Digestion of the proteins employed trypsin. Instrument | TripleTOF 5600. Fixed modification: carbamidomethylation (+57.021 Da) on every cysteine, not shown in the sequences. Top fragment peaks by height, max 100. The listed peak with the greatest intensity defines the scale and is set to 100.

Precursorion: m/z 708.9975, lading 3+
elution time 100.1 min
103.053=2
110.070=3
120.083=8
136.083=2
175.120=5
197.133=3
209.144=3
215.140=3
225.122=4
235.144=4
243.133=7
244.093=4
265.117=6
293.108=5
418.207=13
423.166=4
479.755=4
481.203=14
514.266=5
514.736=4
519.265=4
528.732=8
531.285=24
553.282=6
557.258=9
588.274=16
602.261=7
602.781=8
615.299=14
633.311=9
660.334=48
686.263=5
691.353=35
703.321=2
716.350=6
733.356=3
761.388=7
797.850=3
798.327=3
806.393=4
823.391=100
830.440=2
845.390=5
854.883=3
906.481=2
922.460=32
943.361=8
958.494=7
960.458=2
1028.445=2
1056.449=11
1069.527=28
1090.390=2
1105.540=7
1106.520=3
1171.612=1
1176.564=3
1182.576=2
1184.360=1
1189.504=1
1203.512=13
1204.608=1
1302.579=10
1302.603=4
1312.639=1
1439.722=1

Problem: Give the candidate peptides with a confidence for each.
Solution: GAS(ph)PGHVQELFVYEINER (99%)

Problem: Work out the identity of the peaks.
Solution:
mz,ion
175.120,y1
418.207,y3
531.285,y4
660.334,y5
823.391,y6
922.460,y7
1069.527,y8
1439.722,y11
686.263,b7
943.361,b9
1056.449,b10
528.732,b10(2+)
1203.512,b11
602.261,b11(2+)
1302.579,b12
797.850,b14(2+)
514.266,y4-NH3
761.388,y12-NH3(2+)
716.350,b8-H3PO4
845.390,b9-H3PO4
1105.540,b11-H3PO4
553.282,b11-H3PO4(2+)
1204.608,b12-H3PO4
703.321,precursor-NH3(3+)
215.140,internal EL-CO
225.122,internal EL-H2O
243.133,internal EL
244.093,internal NE
519.265,internal PGHVQ
110.070,imm. H
120.083,imm. F

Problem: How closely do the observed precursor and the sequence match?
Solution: m/z calculated: 708.9965. Resulting error: +1.4 ppm.

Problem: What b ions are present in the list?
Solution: b7, b9, b10, b11, b12 and b14.

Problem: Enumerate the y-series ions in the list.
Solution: y1, y3, y4, y5, y6, y7, y8 and y11.